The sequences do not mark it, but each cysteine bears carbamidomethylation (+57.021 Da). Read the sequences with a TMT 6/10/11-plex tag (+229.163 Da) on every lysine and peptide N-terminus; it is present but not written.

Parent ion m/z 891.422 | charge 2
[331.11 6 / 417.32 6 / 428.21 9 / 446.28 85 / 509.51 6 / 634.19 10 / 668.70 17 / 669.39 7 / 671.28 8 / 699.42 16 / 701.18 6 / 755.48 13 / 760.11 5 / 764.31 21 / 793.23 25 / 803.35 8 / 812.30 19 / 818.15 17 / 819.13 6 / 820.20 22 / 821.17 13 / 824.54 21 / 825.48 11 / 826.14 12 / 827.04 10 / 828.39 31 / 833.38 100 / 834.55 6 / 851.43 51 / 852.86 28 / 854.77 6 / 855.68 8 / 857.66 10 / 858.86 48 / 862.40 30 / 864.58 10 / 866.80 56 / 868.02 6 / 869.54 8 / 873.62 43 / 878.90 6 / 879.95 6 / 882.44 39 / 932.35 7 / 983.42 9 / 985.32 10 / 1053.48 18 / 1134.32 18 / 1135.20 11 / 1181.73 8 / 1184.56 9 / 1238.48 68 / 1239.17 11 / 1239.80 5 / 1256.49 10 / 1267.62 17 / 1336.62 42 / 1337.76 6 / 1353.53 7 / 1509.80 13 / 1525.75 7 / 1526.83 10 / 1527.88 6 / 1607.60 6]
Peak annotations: 417.32 y3 +LER; 1336.62 y11; 668.70 y11²⁺; 331.11 b1 +T; 446.28 b2 +D; 699.42 b5 +GPV; 983.42 b7 +FH; 1184.56 b9 +SN; 1607.60 b12 +T(+79.97)LE; 701.18 y6-H3PO4; 985.32 y8-H3PO4; 1181.73 y10-H3PO4; 1238.48 y11-H3PO4; 1353.53 y12-H3PO4; 428.21 b2-H2O; 828.39 b6-H2O; 1267.62 b10-H3PO4; 1509.80 b12-H3PO4; 755.48 b12-H3PO4²⁺; 671.28 a5; 882.44 precursor-H2O²⁺; 1337.76 y11+i
Interpretation: TDGPVFHSNT(+79.97)LER - 75% or TDGPVFHS(+79.97)NTLER - 25%
Source protein: Angiomotin (AMOT, Q4VCS5); Position in protein: 1052-1064; Taxon: Homo sapiens; Precursor neutral mass: 1780.829 Da

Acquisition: Species sampled: Homo sapiens. Sample conditions: strain: HEK293T; material: cells; extract: phosphopeptide enrichment (Fe-NTA); fraction: 4. For digestion, trypsin was used. Acquisition details: instrument Orbitrap Fusion Lumos, fragmentation CID. Fragment masses are of low resolution, good to about 0.5 m/z.